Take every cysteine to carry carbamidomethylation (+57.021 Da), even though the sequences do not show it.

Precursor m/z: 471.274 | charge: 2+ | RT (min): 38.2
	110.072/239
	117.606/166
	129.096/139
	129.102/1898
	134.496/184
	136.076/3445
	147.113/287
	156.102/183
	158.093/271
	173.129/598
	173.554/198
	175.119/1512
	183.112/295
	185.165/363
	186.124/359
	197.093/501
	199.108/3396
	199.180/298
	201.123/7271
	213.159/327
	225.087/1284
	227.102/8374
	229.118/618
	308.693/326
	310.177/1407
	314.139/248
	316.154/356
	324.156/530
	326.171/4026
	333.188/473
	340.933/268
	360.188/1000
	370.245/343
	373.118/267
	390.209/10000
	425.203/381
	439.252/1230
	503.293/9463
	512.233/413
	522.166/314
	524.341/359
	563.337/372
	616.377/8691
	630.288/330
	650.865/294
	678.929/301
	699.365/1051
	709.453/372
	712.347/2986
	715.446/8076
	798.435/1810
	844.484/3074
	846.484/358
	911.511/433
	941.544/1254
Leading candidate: PEVLLGSAR [confident]
Modified residues: none; Molecular formula: C41H72N12O13; Calculated monoisotopic mass: 940.5342 Da; Bond coverage: 7 of 8; Source protein: Cyclin-dependent kinase 1 (CDK1, P06493); Protein positions: 172-180; Taxon: Homo sapiens; Precursor neutral mass: 940.533 Da; Residues the ladder does not order: S7-A8
Fragment matches: 158.093: y1-NH3, 175.119: y1, 185.165: internal VL-CO, 199.108: a2, 201.123: internal EV-CO, 213.159: internal VL, 227.102: b2, 229.118: internal EV, 308.693: y6^2, 326.171: b3, 333.188: y3, 390.209: y4, 439.252: b4, 503.293: y5, 616.377: y6, 715.446: y7, 844.484: y8, 941.544: parent

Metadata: Organism: Homo sapiens. MS/MS fragmentation: HCD.